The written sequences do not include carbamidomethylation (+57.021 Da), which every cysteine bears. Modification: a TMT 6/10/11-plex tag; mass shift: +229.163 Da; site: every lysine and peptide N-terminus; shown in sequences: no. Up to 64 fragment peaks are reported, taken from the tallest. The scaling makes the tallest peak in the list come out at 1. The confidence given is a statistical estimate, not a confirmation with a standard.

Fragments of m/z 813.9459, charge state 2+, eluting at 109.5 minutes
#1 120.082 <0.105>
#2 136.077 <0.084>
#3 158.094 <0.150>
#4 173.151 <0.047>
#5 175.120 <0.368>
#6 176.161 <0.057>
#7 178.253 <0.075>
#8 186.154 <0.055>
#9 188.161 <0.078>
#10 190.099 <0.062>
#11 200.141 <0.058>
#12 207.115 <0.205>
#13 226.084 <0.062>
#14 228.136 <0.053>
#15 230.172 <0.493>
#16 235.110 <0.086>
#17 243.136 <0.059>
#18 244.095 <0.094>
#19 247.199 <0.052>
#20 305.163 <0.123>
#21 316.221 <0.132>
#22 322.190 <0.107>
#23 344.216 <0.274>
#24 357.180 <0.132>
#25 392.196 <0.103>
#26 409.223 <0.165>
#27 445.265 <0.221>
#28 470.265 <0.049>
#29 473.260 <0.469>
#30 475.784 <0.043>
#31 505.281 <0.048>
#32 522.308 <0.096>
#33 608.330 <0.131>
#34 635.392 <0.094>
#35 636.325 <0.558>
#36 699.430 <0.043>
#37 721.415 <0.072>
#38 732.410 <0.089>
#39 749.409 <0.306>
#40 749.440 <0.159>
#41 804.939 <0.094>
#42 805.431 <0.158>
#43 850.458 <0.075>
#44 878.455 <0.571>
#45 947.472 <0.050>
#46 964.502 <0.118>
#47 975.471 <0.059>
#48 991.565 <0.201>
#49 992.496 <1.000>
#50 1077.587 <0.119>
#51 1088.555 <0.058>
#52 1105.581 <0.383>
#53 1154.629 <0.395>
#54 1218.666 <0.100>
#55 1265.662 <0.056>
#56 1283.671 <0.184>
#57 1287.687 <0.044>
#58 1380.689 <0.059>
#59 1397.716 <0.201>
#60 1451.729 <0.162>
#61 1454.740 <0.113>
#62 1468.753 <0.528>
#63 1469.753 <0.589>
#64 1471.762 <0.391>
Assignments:
| m/z | ion |
|---|---|
| 175.120 | y1 |
| 322.190 | y2 |
| 409.223 | y3 |
| 522.308 | y4 |
| 635.392 | y5 |
| 749.440 | y6 |
| 991.565 | y8 |
| 1154.629 | y9 |
| 1283.671 | y10 |
| 344.216 | b1 |
| 473.260 | b2 |
| 636.325 | b3 |
| 749.409 | b4 |
| 878.455 | b5 |
| 992.496 | b6 |
| 1105.581 | b7 |
| 1218.666 | b8 |
| 158.094 | y1-NH3 |
| 305.163 | y2-NH3 |
| 392.196 | y3-NH3 |
| 505.281 | y4-NH3 |
| 732.410 | y6-NH3 |
| 1265.662 | y10-H2O |
| 975.471 | b6-NH3 |
| 1088.555 | b7-NH3 |
| 1287.687 | b9-H2O |
| 316.221 | a1 |
| 445.265 | a2 |
| 608.330 | a3 |
| 721.415 | a4 |
| 850.458 | a5 |
| 964.502 | a6 |
| 1077.587 | a7 |
| 804.939 | prec-H2O²⁺ |
| 805.431 | prec-NH3²⁺ |
| 200.141 | int NL-CO |
| 207.115 | int SF-CO |
| 226.084 | int EN-H2O |
| 228.136 | int NL |
| 235.110 | int SF |
| 243.136 | int LE |
| 244.095 | int EN |
| 357.180 | int LEN |
| 470.265 | int LENL |
| 120.082 | Imm-F |
| 136.077 | Imm-Y |
| 230.172 | intact tag |
Peptide: NEYLENLISFR (secure)
Calculated monoisotopic mass: 1625.8616 Da; Error: +9.6 ppm; Intensity explained: 77%; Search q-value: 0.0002; Source protein: ATPase (Dhaf_4450, B8FVQ3); Organism: Desulfitobacterium hafniense; Order not fixed by the main ion series: none

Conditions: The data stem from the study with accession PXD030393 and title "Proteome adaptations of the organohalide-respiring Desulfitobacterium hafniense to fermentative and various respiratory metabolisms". The sample originates from Desulfitobacterium hafniense DCB-2. Experimental condition: strain: DCB-2; material: cells; extract: OFF-Gel peptide fraction; fraction: 02. The protease here was trypsin. Data were collected with HCD fragmentation on Orbitrap Fusion Lumos.